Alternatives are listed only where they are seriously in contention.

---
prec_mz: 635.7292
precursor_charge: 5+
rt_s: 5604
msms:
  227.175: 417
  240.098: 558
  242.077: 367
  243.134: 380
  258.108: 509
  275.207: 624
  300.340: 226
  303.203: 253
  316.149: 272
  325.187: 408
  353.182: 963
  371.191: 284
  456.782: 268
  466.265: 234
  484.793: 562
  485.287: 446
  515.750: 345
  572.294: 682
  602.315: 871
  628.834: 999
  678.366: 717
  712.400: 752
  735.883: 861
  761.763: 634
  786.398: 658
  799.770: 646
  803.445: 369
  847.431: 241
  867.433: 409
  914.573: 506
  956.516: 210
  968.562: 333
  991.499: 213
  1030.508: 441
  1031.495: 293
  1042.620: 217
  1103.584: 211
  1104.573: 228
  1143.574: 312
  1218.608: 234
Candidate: EQILEEFSKVTEGLTDVILYHQPDDKK, probability 0.90
Modifications: none; Elemental formula: C142H224N34O48; Intensity explained: 59%; Bond coverage: 12 of 26; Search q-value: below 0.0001; Protein: Heterogeneous nuclear ribonucleoprotein Q (Syncrip, Q7TMK9); Measured neutral mass: 3173.610 Da
Interpreted peaks: 227.175 is internal IL; 240.098 is b2-H2O; 243.134 is internal LE; 258.108 is b2; 275.207 is y2; 316.149 is internal TDV; 353.182 is b3-H2O; 371.191 is b3; 466.265 is b4-H2O; 515.750 is y8^2; 572.294 is y9^2; 602.315 is y5; 628.834 is y10^2; 678.366 is y11^2; 735.883 is y12^2; 786.398 is y13^2; 867.433 is y7; 1030.508 is y8; 1104.573 is b9; 1143.574 is y9

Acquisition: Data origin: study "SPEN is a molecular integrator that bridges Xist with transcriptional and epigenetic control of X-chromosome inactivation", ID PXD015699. organism=Mus musculus. The enzyme used for digestion was trypsin. Spectra were acquired by HCD fragmentation; the instrument was Q Exactive HF-X.